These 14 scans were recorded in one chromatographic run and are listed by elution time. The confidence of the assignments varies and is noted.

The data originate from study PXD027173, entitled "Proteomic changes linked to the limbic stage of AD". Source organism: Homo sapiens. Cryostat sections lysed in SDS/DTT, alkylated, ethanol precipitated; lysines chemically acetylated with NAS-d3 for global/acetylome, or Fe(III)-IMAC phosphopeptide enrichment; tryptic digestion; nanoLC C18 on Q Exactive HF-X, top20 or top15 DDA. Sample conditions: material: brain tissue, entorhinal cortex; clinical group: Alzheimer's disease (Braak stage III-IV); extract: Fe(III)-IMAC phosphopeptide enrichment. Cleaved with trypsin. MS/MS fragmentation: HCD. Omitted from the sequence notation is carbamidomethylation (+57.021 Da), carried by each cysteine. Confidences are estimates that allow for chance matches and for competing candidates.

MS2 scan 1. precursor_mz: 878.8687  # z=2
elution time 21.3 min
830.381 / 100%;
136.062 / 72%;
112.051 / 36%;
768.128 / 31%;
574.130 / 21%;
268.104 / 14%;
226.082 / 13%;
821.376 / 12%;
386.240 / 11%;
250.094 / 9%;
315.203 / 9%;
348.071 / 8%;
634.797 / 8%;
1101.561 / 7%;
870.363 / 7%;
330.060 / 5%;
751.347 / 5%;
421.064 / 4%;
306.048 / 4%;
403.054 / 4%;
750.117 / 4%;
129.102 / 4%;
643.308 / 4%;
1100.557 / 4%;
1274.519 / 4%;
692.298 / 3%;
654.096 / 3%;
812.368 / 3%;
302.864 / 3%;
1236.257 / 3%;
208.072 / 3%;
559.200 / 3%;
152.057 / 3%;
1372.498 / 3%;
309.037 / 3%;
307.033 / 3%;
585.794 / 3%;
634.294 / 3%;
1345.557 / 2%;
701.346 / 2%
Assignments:
y3 315.203
y4 386.240
y7 701.346
y11 1100.557
y1-18 129.102
y12-17^2 585.794
y13-17^2 643.308
y15-17^2 751.347
b6-98 559.200
precursor-17^2 870.363
Top hit: AS[+79.9663]TDN[+0.9840]SPSSKAEDAPAK
Match probability: 0.50

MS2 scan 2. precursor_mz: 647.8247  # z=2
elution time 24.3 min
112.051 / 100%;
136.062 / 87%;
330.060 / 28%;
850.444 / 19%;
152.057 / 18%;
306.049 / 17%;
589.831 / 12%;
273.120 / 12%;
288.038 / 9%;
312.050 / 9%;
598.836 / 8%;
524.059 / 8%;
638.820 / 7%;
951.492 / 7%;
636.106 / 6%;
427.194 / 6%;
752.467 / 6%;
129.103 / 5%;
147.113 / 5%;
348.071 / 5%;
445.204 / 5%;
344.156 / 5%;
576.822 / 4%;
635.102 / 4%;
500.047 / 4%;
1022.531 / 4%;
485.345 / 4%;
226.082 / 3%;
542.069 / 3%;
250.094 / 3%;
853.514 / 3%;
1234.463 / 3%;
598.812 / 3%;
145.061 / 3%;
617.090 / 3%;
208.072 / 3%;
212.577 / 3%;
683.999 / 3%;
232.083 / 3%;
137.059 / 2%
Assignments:
y1 147.113
y4 485.345
y7 850.444
y8 951.492
y9 1022.531
b2 145.061
b3 273.120
b4 344.156
b5 445.204
y1-18 129.103
y7-98 752.467
y8-98 853.514
b5-18 427.194
precursor-98^2 598.836
precursor-18^2 638.820
Top hit: SGQATPTS[+79.9663]PIKK
Match probability: 0.85
Other possibilities: SGQATPT[+79.9663]SPIKK 0.15
The fragments leave the site open.
Modifications: phosphorylation on S8
Precursor mass error: +1.4 ppm
Intensity explained: 22%
Species: Homo sapiens

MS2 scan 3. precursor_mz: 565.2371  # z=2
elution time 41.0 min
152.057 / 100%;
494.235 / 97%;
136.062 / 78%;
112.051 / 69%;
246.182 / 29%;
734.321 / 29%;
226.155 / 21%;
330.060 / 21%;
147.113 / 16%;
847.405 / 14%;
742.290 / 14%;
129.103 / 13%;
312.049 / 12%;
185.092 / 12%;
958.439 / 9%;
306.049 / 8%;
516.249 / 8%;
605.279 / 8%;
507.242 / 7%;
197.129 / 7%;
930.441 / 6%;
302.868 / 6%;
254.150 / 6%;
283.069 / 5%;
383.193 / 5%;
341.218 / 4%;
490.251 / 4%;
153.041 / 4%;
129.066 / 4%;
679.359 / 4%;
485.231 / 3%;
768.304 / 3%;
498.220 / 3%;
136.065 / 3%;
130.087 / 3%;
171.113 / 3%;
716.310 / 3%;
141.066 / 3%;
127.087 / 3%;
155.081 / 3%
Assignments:
y1 147.113
y2 246.182
y4 490.251
y5 605.279
y6 734.321
y7 847.405
b2 283.069
y1-18 129.103
y1-17 130.087
y6-18 716.310
y8-98 930.441
b2-98 185.092
precursor-98^2 516.249
Top hit: TT[+79.9663]IEDEDVK
Match probability: 0.80
Other possibilities: T[+79.9663]TIEDEDVK 0.20
The fragments leave the site open.
Species: Homo sapiens

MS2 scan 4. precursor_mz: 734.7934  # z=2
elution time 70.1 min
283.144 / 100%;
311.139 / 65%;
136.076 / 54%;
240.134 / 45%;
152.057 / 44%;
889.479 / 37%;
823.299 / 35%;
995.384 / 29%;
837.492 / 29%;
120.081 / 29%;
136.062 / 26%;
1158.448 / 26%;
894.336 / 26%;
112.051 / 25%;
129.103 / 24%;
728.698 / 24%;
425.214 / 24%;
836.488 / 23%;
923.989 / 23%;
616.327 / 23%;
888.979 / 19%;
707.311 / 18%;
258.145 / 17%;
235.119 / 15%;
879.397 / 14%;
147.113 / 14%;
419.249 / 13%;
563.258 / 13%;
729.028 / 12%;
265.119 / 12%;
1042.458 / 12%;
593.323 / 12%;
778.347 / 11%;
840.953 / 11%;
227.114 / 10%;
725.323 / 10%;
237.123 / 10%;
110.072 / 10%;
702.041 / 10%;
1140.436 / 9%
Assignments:
y2 227.114
y4 425.214
y8 823.299
y9 894.336
y10 995.384
y11 1158.448
b2 311.139
y8-98 725.323
y11-18 1140.436
a2 283.144
int YT-28 237.123
int YT 265.119
imm(H) 110.072
imm(F) 120.081
imm(Y) 136.076
Top hit: FYYTAGSSS[+79.9663]PTHA
Match probability: 0.75
Other possibilities: FYYTAGSS[+79.9663]SPTHA 0.15; FYYTAGS[+79.9663]SSPTHA 0.10
The fragments leave the site open.
Species: Homo sapiens

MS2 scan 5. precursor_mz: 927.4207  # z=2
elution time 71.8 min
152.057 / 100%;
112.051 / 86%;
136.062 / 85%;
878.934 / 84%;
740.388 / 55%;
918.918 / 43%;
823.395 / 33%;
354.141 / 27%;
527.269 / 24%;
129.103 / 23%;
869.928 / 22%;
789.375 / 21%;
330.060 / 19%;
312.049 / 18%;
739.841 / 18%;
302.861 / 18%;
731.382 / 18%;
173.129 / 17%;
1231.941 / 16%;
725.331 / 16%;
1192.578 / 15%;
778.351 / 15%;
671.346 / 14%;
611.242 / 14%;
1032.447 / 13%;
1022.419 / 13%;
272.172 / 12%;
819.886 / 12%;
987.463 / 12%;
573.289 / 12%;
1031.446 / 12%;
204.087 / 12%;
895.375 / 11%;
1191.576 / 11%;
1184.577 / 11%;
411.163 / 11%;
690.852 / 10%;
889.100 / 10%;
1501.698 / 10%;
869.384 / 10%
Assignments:
y6 573.289
y9 1031.446
b3 354.141
b4 411.163
b6 611.242
b8 823.395
y9+i 1032.447
Top hit: TDHGAEIVYKS[+79.9663]PVVSGD
Match probability: 0.70

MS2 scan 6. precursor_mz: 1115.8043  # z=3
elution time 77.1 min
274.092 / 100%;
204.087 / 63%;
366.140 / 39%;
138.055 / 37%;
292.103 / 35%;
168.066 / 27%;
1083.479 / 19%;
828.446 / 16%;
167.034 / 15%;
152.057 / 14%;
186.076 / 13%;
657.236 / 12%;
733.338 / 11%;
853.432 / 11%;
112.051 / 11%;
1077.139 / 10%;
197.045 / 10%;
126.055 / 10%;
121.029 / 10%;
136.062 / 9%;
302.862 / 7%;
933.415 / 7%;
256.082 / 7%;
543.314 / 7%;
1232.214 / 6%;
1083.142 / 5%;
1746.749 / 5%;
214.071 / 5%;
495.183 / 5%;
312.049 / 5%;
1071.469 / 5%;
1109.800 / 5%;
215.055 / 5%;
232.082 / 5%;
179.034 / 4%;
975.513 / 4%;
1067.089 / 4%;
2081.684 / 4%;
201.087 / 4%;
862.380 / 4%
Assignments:
y5 543.314
y8 828.446
y9 975.513
precursor-98^3 1083.142
precursor-18^3 1109.800
precursor-98^3+i 1083.479
Top hit: ADSLEQTNHEKDSESSNDDTS[+79.9663]FPSTPEGIK
Match probability: 0.15
Other possibilities: ADS[+79.9663]LEQTNHEKDSESSNDDTSFPSTPEGIK 0.10; ADSLEQTNHEKDSESS[+79.9663]NDDTSFPSTPEGIK 0.05; ADSLEQTNHEKDSESSNDDT[+79.9663]SFPSTPEGIK 0.05
The fragments leave the site open.

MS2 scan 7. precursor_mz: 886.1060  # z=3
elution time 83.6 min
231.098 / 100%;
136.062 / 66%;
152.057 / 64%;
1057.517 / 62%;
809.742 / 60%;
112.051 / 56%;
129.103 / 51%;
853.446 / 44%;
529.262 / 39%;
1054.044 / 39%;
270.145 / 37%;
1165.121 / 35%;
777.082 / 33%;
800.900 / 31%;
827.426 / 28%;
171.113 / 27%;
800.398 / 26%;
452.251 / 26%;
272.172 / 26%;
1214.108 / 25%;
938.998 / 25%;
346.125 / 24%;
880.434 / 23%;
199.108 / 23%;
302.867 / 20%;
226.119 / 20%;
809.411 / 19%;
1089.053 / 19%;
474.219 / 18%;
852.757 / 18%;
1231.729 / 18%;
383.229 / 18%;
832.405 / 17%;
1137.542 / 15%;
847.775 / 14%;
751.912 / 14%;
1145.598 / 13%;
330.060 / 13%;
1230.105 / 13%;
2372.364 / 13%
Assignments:
y2 231.098
y3 346.125
y4 474.219
y8 832.405
y10 1057.517
y10^2 529.262
y19^2 1054.044
y20^2 1137.542
b2 199.108
b3 270.145
b4 383.229
b14^2 800.398
b5-98 452.251
a2 171.113
precursor-98^3 853.446
precursor-17^3 880.434
int PQ 226.119
b14^2+i 800.900
Top hit: TPALS[+79.9663]PQRPLTTQQPQSGTLKDPD
Match probability: 0.90
Modifications: phosphorylation on S5
Precursor mass error: +2.1 ppm
Intensity explained: 48%
Species: Homo sapiens

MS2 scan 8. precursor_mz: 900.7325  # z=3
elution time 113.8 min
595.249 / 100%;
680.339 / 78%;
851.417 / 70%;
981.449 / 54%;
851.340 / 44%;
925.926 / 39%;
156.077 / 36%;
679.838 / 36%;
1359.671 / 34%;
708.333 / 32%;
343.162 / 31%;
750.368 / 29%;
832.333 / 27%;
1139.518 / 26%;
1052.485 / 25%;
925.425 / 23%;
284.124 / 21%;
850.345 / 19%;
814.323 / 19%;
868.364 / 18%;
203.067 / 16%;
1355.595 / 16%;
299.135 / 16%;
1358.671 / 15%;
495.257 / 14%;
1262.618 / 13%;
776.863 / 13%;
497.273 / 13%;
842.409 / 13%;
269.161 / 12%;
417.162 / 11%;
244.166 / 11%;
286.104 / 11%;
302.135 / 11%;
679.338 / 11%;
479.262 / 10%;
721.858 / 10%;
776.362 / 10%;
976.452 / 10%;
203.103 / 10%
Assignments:
y2 244.166
y5 595.249
y6 708.333
y7 868.364
y8 981.449
y9 1052.485
y10 1139.518
y12 1355.595
y14^2 776.362
y17^2 925.425
b2 203.067
b3 302.135
b4 417.162
b9 850.345
y5-98 497.273
y7-17 851.340
b3-18 284.124
b9-18 832.333
int TT 203.103
int PNS 299.135
int PNSPV 495.257
y14^2+i 776.863
y17^2+i 925.926
Top hit: DSVDSGSTTPNSPVSESALCIPSS[+79.9663]PK with an M+1 precursor
Match probability: 0.80
Other possibilities: DSVDSGSTTPNSPVSESALCIPS[+79.9663]SPK with an M+1 precursor 0.15
The fragments leave the site open.
Species: Homo sapiens

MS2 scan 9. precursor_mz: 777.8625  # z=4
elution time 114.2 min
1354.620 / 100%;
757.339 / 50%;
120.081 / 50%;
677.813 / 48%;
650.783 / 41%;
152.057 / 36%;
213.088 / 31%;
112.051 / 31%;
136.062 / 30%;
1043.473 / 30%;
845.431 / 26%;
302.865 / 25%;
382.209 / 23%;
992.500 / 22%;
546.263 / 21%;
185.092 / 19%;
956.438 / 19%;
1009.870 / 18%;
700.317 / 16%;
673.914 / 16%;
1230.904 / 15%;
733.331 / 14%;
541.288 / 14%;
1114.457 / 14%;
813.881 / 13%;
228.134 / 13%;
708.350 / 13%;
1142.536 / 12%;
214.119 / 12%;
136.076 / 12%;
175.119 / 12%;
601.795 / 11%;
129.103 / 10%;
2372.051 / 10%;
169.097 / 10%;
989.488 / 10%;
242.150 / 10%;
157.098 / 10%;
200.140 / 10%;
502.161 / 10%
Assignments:
y4 541.288
y8 956.438
y9 1043.473
y10 1142.536
y12 1354.620
y12^2 677.813
b2 185.092
b13^2 650.783
b14^2 700.317
b15^2 757.339
b16^2 813.881
y1-18 129.103
y2-18 200.140
y13-17^2 733.331
b11-18 1114.457
b13-98^2 601.795
b15-98^2 708.350
a2 157.098
int PA 169.097
int PD 213.088
int VN 214.119
int NI 228.134
int IQ 242.150
int PAVN 382.209
Top hit: SPS[+79.9663]PTVHASSTPAVNIQPDVSGGWDWHAK
Match probability: 0.50
Other possibilities: SPSPTVHAS[+79.9663]STPAVNIQPDVSGGWDWHAK 0.15; SPSPTVHASST[+79.9663]PAVNIQPDVSGGWDWHAK 0.10; SPSPT[+79.9663]VHASSTPAVNIQPDVSGGWDWHAK 0.05
The fragments leave the site open.

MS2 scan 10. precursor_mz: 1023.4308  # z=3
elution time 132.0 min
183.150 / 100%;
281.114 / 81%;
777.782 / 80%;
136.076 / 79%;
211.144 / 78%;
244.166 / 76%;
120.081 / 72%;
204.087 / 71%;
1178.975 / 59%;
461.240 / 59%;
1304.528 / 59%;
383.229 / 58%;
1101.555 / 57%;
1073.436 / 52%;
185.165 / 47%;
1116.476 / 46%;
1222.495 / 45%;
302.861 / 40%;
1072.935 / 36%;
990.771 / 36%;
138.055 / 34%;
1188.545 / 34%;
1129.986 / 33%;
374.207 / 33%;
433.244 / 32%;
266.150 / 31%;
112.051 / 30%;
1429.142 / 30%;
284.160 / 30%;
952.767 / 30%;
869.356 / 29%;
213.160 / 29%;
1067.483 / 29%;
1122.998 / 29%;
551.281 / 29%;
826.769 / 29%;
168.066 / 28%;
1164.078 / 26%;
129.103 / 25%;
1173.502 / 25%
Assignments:
y2 244.166
y7 869.356
y17^2 1072.935
y19^2 1178.975
y20^2 1222.495
b4 461.240
y1-18 129.103
y19-98^2 1129.986
y20-98^2 1173.502
a4 433.244
int PIY 374.207
imm(Y) 136.076
y17^2+i 1073.436
Top hit: YSPIYSPDPYYASESEYWTYHGS[+79.9663]PK with an M+1 precursor
Match probability: 0.65
Other possibilities: YSPIYSPDPYYASESEYWT[+79.9663]YHGSPK with an M+1 precursor 0.15
The fragments leave the site open.

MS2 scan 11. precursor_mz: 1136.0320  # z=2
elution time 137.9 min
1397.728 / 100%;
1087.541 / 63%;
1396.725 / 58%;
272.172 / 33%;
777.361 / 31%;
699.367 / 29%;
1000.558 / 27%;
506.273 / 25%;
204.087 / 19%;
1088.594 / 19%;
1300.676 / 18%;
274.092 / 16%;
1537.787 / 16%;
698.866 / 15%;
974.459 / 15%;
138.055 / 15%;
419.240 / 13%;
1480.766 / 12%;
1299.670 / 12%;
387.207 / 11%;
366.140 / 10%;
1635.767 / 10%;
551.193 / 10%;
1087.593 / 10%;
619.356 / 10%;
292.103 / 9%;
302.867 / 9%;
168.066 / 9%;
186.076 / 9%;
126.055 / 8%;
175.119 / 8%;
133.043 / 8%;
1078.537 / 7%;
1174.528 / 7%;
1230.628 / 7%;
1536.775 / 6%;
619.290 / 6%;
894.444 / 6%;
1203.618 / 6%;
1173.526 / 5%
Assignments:
y1 175.119
y2 272.172
y3 419.240
y4 506.273
y5 619.356
y9 1000.558
y10 1087.593
y12 1299.670
y13 1396.725
y13^2 698.866
b3 387.207
y15-98 1536.775
b5-18 619.290
b7-98 777.361
b11-98 1173.526
imm(C(cam)) 133.043
b11-98+i 1174.528
y12+i 1300.676
Top hit: LLCSYGT[+79.9663]PPDSPGNLLSFPR
Match probability: 0.60
Other possibilities: LLCS[+79.9663]YGTPPDSPGNLLSFPR 0.35
The fragments leave the site open.
Species: Homo sapiens

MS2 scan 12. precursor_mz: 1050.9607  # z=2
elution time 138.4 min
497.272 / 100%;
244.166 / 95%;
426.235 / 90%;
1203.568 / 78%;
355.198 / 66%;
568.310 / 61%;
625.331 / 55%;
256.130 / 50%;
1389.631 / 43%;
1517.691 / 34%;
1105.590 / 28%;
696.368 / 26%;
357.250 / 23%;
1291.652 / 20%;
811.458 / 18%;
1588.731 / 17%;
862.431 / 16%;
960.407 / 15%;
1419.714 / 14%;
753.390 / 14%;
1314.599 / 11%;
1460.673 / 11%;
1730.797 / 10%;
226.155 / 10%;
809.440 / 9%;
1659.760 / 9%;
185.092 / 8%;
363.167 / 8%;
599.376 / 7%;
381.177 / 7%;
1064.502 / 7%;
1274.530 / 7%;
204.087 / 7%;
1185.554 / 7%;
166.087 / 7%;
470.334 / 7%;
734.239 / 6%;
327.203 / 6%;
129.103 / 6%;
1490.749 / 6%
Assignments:
y1 166.087
y3 381.177
y3-18 363.167
b11-18 1064.502
Top hit: AGSPDQGELQVS[+79.9663]ELTQQSF
Match probability: 0.15
Other possibilities: AGSPDQGELQVSELT[+79.9663]QQSF 0.15; AGS[+79.9663]PDQGELQVSELTQQSF 0.05; AGSPDQGELQVSELTQQS[+79.9663]F 0.05
The fragments leave the site open.

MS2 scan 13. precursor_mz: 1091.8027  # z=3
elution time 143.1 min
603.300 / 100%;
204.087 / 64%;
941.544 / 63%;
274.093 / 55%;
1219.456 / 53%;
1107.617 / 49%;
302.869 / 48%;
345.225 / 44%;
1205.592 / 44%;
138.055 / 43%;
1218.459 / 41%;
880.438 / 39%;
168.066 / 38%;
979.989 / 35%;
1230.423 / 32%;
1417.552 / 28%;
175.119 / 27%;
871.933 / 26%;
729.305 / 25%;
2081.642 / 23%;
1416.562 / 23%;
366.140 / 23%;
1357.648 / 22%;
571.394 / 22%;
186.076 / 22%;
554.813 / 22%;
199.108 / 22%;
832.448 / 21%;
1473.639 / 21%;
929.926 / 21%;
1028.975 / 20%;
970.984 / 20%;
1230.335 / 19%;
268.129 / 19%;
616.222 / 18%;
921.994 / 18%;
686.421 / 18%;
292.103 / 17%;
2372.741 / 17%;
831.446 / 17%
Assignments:
y1 175.119
y3 345.225
y5 571.394
y6 686.421
y9 941.544
y11 1205.592
y11^2 603.300
y13 1473.639
b6 616.222
b7 729.305
b12 1218.459
b14 1416.562
y11-98 1107.617
y17-98^2 880.438
int PT 199.108
b12+i 1219.456
Top hit: DPSSNDIN[+0.9840]GGMEPTPSTVS[+79.9663]TPS[+79.9663]PSADLLGLR
Match probability: 0.90
Modifications: deamidation on N8, phosphorylation on S19 and phosphorylation on S22
Precursor mass error: +0.9 ppm
Intensity explained: 48%
Species: Homo sapiens

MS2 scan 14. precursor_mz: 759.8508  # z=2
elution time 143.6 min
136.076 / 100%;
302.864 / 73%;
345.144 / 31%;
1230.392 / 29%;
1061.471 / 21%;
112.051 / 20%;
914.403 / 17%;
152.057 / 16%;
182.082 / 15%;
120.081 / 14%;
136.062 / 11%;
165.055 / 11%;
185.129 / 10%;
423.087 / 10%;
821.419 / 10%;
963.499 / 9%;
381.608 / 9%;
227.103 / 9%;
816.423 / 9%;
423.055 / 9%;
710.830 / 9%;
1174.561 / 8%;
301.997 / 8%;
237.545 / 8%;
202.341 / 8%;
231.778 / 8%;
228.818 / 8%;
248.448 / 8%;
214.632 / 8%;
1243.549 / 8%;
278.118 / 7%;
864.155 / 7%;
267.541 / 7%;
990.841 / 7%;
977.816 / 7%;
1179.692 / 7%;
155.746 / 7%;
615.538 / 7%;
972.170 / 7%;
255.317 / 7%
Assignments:
y1 182.082
y2 345.144
b2 185.129
b9 914.403
b10 1061.471
b11 1174.561
b9-98 816.423
b10-98 963.499
imm(F) 120.081
imm(Y) 136.076
Top hit: ALAPS[+79.9663]PPAEFIYY
Match probability: 0.85
Modifications: phosphorylation on S5
Precursor mass error: +1.8 ppm
Intensity explained: 40%
Species: Homo sapiens